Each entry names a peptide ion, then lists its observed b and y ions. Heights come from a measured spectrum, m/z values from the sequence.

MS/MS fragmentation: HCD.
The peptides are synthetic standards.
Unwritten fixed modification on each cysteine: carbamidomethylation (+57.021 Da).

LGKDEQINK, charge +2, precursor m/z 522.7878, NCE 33
147.113 769 y1
171.113 110 b2
261.156 749 y2
299.208 90 b3
374.240 200 y3
414.235 170 b4
437.735 470 y7++
466.246 869 y8++
502.298 160 y4
543.277 100 b5
631.341 260 y5
671.336 490 b6
746.368 999 y6
784.420 210 b7
874.463 190 y7
898.463 60 b8
931.484 579 y8

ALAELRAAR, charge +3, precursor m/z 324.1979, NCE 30
175.119 170 y1
185.128 70 b2
237.151 10 y4++
246.156 30 y2
293.693 470 y5++
317.193 90 y3
358.214 60 y6++
393.733 999 y7++
450.275 270 y8++

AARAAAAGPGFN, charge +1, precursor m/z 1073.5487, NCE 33
133.061 40 y1
143.081 70 b2
280.129 160 y2
299.183 460 b3
337.151 50 y3
370.220 170 b4
434.203 999 y4
441.257 160 b5
491.225 809 y5
512.294 260 b6
562.262 240 y6
583.331 380 b7
633.299 110 y7
640.353 390 b8
704.336 40 y8
775.373 20 y9
794.427 140 b10
931.474 90 y10
941.495 420 b11

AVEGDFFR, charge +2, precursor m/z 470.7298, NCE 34
171.113 330 b2
175.119 190 y1
300.155 20 b3
322.187 170 y2
469.256 430 y3
584.283 70 y4
641.304 490 y5
770.347 999 y6
869.415 20 y7

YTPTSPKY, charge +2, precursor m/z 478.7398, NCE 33
182.081 709 y1
265.118 310 b2
310.176 260 y2
346.684 629 y6++
397.208 190 y7++
407.229 739 y3
494.261 350 y4
595.309 280 y5
692.361 999 y6
793.409 70 y7

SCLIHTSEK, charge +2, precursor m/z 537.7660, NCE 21
147.113 170 y1
248.070 919 b2
276.155 60 y2
361.154 649 b3
363.187 130 y3
414.235 120 y7++
464.235 410 y4
474.238 200 b4
494.250 260 y8++
601.294 859 y5
611.297 300 b5
712.345 80 b6
714.378 679 y6
799.377 30 b7
827.462 999 y7
928.419 250 b8

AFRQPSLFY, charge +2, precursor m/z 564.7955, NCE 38
182.081 779 y1
219.113 70 b2
252.140 30 b4++
300.666 40 b5++
329.150 519 y2
344.182 110 b6++
375.214 490 b3
400.724 20 b7++
503.272 380 b4
600.325 20 b5
687.357 669 b6
800.441 999 b7
910.478 80 y7
947.510 190 b8
1057.547 20 y8

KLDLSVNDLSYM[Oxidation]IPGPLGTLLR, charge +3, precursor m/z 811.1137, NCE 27
175.119 20 y1
385.250 60 y7++
413.761 10 y8++
462.287 340 y9++
470.297 10 b4
518.829 30 y10++
543.295 20 b10++
559.356 50 y5
624.827 20 b11++
656.398 20 b6
672.440 10 y6
698.345 70 b12++
769.493 50 y7
826.515 80 y8
885.468 50 b8
923.567 999 y9
998.552 40 b9
1036.651 60 y10
1085.584 70 b10
1183.687 20 y11
1248.647 60 b11
1346.750 10 y12
1395.682 100 b12
1508.766 70 b13

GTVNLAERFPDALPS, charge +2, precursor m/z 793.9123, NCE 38
159.076 20 b2
203.103 999 y2
316.187 20 y3
372.188 20 b4
485.272 20 b5
516.261 30 y9++
556.309 10 b6
841.453 70 b8
902.473 20 y8
988.521 30 b9
1031.516 20 y9
1102.553 60 y10
1200.601 300 b11
1215.637 10 y11
1271.638 130 b12
1329.680 10 y12
1384.722 60 b13

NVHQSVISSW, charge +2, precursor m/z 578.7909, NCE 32
205.097 999 y1
283.638 10 b5++
292.129 629 y2
333.172 110 b6++
351.178 260 b3
379.161 70 y3
389.714 20 b7++
433.230 20 b8++
479.236 260 b4
492.245 20 y4
566.268 340 b5
665.337 500 b6
778.421 360 b7
865.453 110 b8
943.463 10 y8
952.485 40 b9

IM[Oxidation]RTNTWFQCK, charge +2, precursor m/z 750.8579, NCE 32
147.113 230 y1
261.127 30 b2
307.143 999 y2
435.202 200 y3
460.226 50 b7++
533.761 30 b8++
582.270 310 y4
620.798 30 y9++
632.318 60 b5
677.805 40 b10++
733.366 170 b6
768.350 90 y5
869.397 40 y6
919.445 200 b7
983.440 30 y7
1066.514 240 b8
1084.488 60 y8
1194.572 150 b9

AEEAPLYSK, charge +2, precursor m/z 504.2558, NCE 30
147.113 250 y1
201.087 919 b2
234.145 238 y2
304.176 261 y5++
330.130 250 b3
339.695 23 y6++
397.208 307 y3
401.167 57 b4
510.292 68 y4
607.345 999 y5
678.382 488 y6
807.425 965 y7
936.467 68 y8

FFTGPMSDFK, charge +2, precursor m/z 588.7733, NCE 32
147.113 120 y1
294.181 350 y2
295.144 360 b2
362.670 120 y6++
391.181 20 y7++
396.192 50 b3
409.208 70 y3
441.705 10 y8++
496.240 170 y4
627.281 50 y5
724.333 310 y6
781.355 460 y7
882.403 999 y8
1029.471 120 y9